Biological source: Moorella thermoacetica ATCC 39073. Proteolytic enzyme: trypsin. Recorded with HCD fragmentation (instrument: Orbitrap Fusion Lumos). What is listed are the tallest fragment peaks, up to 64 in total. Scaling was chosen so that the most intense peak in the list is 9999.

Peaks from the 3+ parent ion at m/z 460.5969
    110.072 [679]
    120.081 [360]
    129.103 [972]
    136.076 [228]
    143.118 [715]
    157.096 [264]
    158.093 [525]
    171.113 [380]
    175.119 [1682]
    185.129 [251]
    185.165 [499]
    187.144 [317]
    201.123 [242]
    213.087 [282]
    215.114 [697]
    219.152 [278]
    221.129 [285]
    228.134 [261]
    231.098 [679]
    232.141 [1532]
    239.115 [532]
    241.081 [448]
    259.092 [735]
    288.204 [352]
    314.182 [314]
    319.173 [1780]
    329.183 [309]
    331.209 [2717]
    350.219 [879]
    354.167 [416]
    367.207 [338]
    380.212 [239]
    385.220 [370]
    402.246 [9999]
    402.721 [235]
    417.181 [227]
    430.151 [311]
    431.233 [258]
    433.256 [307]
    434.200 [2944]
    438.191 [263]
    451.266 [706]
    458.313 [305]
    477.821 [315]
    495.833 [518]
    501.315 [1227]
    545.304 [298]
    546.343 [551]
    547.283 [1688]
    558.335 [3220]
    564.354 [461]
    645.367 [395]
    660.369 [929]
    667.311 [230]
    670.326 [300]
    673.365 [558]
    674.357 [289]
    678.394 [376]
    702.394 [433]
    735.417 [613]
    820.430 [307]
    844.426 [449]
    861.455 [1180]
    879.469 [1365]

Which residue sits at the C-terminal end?
R, arginine.

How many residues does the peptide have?
The peptide is 14 residues long.

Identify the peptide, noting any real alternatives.
LVHTLNGSGVAVGR
Match confidence: near certain

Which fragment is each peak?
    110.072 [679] imm(H)
    120.081 [360] ?
    129.103 [972] internal GV-CO
    136.076 [228] ?
    143.118 [715] internal VA-CO
    157.096 [264] internal GV
    158.093 [525] y1-NH3
    171.113 [380] internal VA
    175.119 [1682] y1
    185.129 [251] ?
    185.165 [499] a2
    187.144 [317] ?
    201.123 [242] ?
    213.087 [282] ?
    215.114 [697] y2-NH3
    219.152 [278] ?
    221.129 [285] ?
    228.134 [261] internal LN
    231.098 [679] ?
    232.141 [1532] y2
    239.115 [532] internal HT
    241.081 [448] ?
    259.092 [735] ?
    288.204 [352] ?
    314.182 [314] y3-NH3
    319.173 [1780] ?
    329.183 [309] internal TLN
    331.209 [2717] y3
    350.219 [879] b3
    354.167 [416] ?
    367.207 [338] ?
    380.212 [239] ?
    385.220 [370] y4-NH3
    402.246 [9999] y4
    402.721 [235] b8-H2O++
    417.181 [227] ?
    430.151 [311] ?
    431.233 [258] b9-H2O++
    433.256 [307] b4-H2O
    434.200 [2944] ?
    438.191 [263] ?
    451.266 [706] b4
    458.313 [305] ?
    477.821 [315] ?
    495.833 [518] ?
    501.315 [1227] y5
    545.304 [298] ?
    546.343 [551] b5-H2O
    547.283 [1688] ?
    558.335 [3220] y6
    564.354 [461] b5
    645.367 [395] y7
    660.369 [929] ?
    667.311 [230] ?
    670.326 [300] ?
    673.365 [558] ?
    674.357 [289] ?
    678.394 [376] b6
    702.394 [433] y8
    735.417 [613] b7
    820.430 [307] ?
    844.426 [449] ?
    861.455 [1180] b9-H2O
    879.469 [1365] b9
Probable co-eluting peptide: EELLDGSR, 2+, precursor 459.73. Ions: 259.092 = b2 | 319.173 = y3 | 434.200 = y4 | 547.283 = y5 | 660.369 = y6